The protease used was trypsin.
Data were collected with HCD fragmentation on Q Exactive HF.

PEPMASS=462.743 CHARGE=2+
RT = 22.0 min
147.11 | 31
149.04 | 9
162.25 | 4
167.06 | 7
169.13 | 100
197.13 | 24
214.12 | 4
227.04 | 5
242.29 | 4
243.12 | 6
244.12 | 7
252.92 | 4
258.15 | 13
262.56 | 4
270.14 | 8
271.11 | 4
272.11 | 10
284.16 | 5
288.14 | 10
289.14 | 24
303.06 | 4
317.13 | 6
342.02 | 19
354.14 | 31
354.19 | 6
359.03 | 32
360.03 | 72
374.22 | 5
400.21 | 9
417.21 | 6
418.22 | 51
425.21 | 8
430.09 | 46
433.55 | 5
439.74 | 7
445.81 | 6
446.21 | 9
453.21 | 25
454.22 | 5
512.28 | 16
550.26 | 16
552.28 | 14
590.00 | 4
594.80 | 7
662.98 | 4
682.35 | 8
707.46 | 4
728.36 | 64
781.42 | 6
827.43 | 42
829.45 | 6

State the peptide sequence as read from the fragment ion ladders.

Charge 2+ and m/z 462.743 put the neutral mass of the precursor at 923.471 Da.

y fragments, read from the C-terminus, starting with one water and one proton (19.018):
y1 147.11: +128.09 = K
y? 512.28: +365.17 = an unassigned stretch
y? 728.36: +216.08 = perhaps D + T, or E + S (order unknown)
y? 827.43: +99.07 = V
Step from the final y ion to the whole peptide (MH+): 97.05 = P

Starting from a proton (1.007), the b series reads from the N-terminus:
b2 197.13: +196.12 = perhaps P + V (order unknown)
b3 284.16: +87.03 = S
b5 550.26: +266.10 = perhaps E + H (order unknown)
From the end of the b ladder to the whole peptide (MH+, less water): 356.21 = an unassigned stretch

Joining the ladders at b 284.16 and y 512.28: 129.05 = E
Joining the ladders at b 550.26 and y 512.28: 137.05 = H
Joining the ladders at b 550.26 and y 147.11: 228.12 = perhaps D + L/I, or E + V (order unknown)

Putting the steps together: PVSEH[228.12 Da]K. This is not a full sequence.

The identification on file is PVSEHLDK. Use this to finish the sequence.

- LD: calculated 228.111, observed 228.12
Calculated mass 923.471 Da; observed 923.471 Da.

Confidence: very strong, 99%
Peak assignments: 147.11: y1; 512.28: y4; 728.36: y6; 827.43: y7; 197.13: b2; 284.16: b3; 550.26: b5; 169.13: a2; 354.14: internal-SEH; 453.21: internal-VSEH